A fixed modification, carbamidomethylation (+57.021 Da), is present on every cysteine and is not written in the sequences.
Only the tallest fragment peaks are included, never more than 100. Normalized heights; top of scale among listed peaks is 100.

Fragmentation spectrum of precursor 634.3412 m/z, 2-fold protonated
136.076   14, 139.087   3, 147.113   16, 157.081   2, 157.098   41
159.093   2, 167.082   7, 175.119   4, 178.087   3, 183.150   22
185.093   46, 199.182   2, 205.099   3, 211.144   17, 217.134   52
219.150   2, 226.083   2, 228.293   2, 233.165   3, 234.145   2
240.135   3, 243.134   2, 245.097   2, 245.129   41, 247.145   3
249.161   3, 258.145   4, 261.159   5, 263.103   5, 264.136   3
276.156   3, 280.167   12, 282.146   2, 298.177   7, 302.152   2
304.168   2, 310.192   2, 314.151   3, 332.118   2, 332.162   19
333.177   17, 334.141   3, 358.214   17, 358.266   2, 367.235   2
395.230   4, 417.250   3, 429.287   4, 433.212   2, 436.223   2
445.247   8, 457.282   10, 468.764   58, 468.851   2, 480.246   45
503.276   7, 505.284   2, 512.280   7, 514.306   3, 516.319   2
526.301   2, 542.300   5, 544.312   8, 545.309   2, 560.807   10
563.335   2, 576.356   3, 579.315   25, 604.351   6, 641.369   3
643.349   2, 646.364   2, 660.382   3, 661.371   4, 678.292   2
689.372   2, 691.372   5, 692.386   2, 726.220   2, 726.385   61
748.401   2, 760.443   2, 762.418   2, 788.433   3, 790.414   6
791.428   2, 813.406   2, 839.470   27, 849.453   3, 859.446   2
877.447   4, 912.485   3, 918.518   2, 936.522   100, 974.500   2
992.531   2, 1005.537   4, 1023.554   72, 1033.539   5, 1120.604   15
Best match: FPSPLFVFGEK
Reliability: high, 99%
Chemical formula: C64H90N12O15 | Precursor error: +2.4 ppm | Share of listed intensity explained: 86% | Backbone bonds with an ion: 10 of 10 | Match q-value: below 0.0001 | Taxon: Bombyx mori | Observed mass: 1266.668 Da
Marked peaks:
147.113: y1+
276.156: y2+
333.177: y3+
480.246: y4+
579.315: y5+
726.385: y6+
839.470: y7+
936.522: y8+
468.764: y8++
1023.554: y9+
512.280: y9++
1120.604: y10+
560.807: y10++
245.129: b2+
332.162: b3+
542.300: b5+
689.372: b6+
788.433: b7+
992.531: b9+
258.145: y2-H2O+
918.518: y8-H2O+
1005.537: y9-H2O+
503.276: y9-H2O++
314.151: b3-H2O+
217.134: a2+
304.168: a3+
514.306: a5+
661.371: a6+
760.443: a7+
157.098: int PS-CO
167.082: int PS-H2O
183.150: int PL-CO
185.093: int PS
205.099: int FG
211.144: int PL
219.150: int FV-CO
233.165: int LF-CO
247.145: int FV
261.159: int LF
264.136: int PSP-H2O
280.167: int SPL-H2O
282.146: int PSP
298.177: int SPL
334.141: int FGE
358.214: int PLF
395.230: int PSPL
433.212: int VFGE
445.247: int SPLF
457.282: int PLFV
604.351: int PLFVF
641.369: int PSPLFV

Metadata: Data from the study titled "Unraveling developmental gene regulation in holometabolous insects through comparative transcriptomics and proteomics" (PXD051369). Biological source: Bombyx mori. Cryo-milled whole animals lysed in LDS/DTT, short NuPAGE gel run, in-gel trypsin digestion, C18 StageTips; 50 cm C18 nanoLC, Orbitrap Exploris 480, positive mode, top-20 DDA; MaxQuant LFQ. Sample details: material: whole animal; time: pupa, day 3 post-pupation; stage: pupa. The peptides come from proteins digested with trypsin. Fragment spectra were generated by HCD and measured on Orbitrap Exploris 480.